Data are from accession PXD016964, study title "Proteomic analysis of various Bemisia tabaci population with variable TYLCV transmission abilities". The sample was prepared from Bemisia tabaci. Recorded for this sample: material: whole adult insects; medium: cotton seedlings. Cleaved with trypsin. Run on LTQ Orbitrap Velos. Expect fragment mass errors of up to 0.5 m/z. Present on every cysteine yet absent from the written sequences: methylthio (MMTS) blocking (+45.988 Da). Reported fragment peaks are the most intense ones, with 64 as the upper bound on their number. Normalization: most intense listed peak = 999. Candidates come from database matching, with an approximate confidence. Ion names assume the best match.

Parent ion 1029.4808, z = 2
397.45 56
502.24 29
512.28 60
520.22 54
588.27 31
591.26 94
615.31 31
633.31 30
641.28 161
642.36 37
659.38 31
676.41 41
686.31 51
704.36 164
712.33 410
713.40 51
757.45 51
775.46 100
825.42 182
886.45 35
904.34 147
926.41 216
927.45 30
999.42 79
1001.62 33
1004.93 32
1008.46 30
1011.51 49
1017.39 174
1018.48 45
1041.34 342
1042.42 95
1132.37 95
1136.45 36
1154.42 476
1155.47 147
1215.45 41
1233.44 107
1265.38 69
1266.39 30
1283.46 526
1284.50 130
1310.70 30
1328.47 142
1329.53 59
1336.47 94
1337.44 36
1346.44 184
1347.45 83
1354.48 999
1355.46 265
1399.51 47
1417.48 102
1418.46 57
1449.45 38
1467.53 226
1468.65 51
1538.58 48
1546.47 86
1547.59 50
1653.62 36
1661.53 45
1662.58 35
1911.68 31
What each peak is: 641.28 -> y5; 712.33 -> y6 +A; 825.42 -> y7 +L; 926.41 -> y8 +T; 1041.34 -> y9 +D; 1154.42 -> y10 +L; 1283.46 -> y11 +E; 1354.48 -> y12 +A; 1467.53 -> y13 +I; 1538.58 -> y14 +A; 1653.62 -> y15 +D; 520.22 -> b5; 591.26 -> b6 +A; 704.36 -> b7 +I; 775.46 -> b8 +A; 904.34 -> b9 +E; 1017.39 -> b10 +L; 1132.37 -> b11 +D; 1233.44 -> b12 +T; 1346.44 -> b13 +L; 1417.48 -> b14 +A; 1546.47 -> b15 +E; 1661.53 -> b16 +D; 1911.68 -> b18 +SY; 1136.45 -> y10-H2O; 1265.38 -> y11-H2O; 633.31 -> y11-H2O^2; 1336.47 -> y12-H2O; 1449.45 -> y13-H2O; 502.24 -> b5-H2O; 686.31 -> b7-H2O; 886.45 -> b9-H2O; 999.42 -> b10-H2O; 1215.45 -> b12-H2O; 1328.47 -> b13-H2O; 1399.51 -> b14-H2O; 676.41 -> a7; 713.40 -> y6 13C; 927.45 -> y8 13C; 1018.48 -> b10 13C; 1042.42 -> y9 13C; 1155.47 -> y10 13C; 1284.50 -> y11 13C; 1329.53 -> b13-H2O 13C; 1347.45 -> b13 13C; 1355.46 -> y12 13C; 1418.46 -> b14 13C; 1468.65 -> y13 13C; 1547.59 -> b15 13C; 1662.58 -> b16 13C
Best candidate: AAFDDAIAELDTLAEDSYK
Match probability: 0.99
Close rivals: none in contention
Monoisotopic mass: 2056.9477 Da; Share of listed intensity explained: 93%; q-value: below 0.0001; Protein: 14-3-3 protein epsilon (BEMITA_LOCUS7098, A0A7S5HG99); Species: Bemisia tabaci; Order taken from the database: A1-D4, S17-Y18